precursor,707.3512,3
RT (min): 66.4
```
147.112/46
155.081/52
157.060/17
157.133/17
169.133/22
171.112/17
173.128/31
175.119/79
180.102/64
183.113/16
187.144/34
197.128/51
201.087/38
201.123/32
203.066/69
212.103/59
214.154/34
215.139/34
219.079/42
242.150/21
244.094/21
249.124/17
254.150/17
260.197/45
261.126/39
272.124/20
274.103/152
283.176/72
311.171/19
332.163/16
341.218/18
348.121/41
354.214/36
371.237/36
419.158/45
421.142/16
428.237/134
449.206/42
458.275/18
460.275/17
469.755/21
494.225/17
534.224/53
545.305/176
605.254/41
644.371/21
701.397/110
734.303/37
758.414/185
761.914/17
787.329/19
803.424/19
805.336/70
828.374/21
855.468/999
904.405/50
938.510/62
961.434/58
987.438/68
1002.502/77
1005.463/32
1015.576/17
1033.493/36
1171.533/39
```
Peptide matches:
#1 SDALM[Oxidation]AEAVTLM[Oxidation]PGGVSSPVR: 99%
Modified residues: oxidation on M5 and oxidation on M12 | Monoisotopic mass: 2119.0289 Da | Protein match: glutamate-1-semialdehyde 2,1-aminomutase (PANT1444_LOCUS16460, A0A7S0F5C6) | Protein's organism: Phaeocystis antarctica
Annotation: 155.081 = internal PG, 169.133 = internal PV-CO, 171.112 = internal AV, 173.128 = internal VT-CO, 175.119 = y1, 183.113 = internal VT-H2O, 187.144 = internal TL-CO, 197.128 = internal PV, 201.087 = internal AE, 201.123 = internal VT, 203.066 = b2, 212.103 = internal PGG, 215.139 = internal TL, 219.079 = internal M[Oxidation]A, 261.126 = internal LM[Oxidation], 272.124 = internal AEA, 274.103 = b3, 311.171 = internal PGGV, 332.163 = internal ALM[Oxidation], 348.121 = internal M[Oxidation]AE, 354.214 = y3-NH3, 371.237 = y3, 419.158 = internal M[Oxidation]AEA, 428.237 = y9(2+), 458.275 = y4, 534.224 = b5, 545.305 = y5, 605.254 = b6, 644.371 = y6, 701.397 = y7, 734.303 = b7, 758.414 = y8, 787.329 = b8-H2O, 805.336 = b8, 855.468 = y9, 904.405 = b9, 938.510 = y10-CH4SO, 987.438 = b10-H2O, 1002.502 = y10, 1005.463 = b10

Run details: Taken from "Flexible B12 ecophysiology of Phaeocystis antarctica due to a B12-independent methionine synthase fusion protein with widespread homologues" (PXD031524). Taxon: Phaeocystis antarctica. Proteins were cut into peptides with trypsin. The instrument was Q Exactive.